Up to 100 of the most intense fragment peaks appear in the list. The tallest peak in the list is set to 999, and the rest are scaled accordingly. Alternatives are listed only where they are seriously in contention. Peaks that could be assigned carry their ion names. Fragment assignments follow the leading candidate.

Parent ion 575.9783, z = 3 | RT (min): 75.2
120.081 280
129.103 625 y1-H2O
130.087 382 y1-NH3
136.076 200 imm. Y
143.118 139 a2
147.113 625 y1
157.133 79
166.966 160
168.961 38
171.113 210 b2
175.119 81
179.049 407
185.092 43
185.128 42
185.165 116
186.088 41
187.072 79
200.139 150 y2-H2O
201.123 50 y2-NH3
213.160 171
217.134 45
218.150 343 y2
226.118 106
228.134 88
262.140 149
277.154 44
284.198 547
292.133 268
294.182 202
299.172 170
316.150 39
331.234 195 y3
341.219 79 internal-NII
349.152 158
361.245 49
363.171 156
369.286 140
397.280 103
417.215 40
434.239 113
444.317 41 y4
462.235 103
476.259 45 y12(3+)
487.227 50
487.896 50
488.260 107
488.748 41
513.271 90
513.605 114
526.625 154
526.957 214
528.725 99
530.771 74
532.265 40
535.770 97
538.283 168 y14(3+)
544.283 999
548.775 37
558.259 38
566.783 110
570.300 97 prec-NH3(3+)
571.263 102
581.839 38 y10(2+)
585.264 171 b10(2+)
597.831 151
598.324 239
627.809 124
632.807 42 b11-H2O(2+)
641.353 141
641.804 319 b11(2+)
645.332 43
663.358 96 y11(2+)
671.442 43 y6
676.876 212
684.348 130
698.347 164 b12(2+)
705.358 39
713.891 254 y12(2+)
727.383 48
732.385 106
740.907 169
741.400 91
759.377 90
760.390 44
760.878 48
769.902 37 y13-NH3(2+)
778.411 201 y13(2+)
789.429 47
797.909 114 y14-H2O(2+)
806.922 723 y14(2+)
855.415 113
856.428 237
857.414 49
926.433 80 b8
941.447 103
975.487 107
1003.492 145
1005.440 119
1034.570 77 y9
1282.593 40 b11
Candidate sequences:
* LGETYKD(-h2o)HENIIIAK [moderate]
* LGETYKDHE(-h2o)NIIIAK [very weak]
Localization is not certain.
Species: Mus musculus | Measured neutral mass: 1724.913 Da

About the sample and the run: The origin of the sample is Mus musculus. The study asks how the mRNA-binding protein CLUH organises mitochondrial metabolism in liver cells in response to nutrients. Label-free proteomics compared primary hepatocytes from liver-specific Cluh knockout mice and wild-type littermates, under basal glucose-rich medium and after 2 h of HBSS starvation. Experimental condition: material: primary hepatocytes; genotype: liver-specific Cluh knockout. The sample was digested using trypsin. Instrument used: Q Exactive. Fragmentation used: HCD.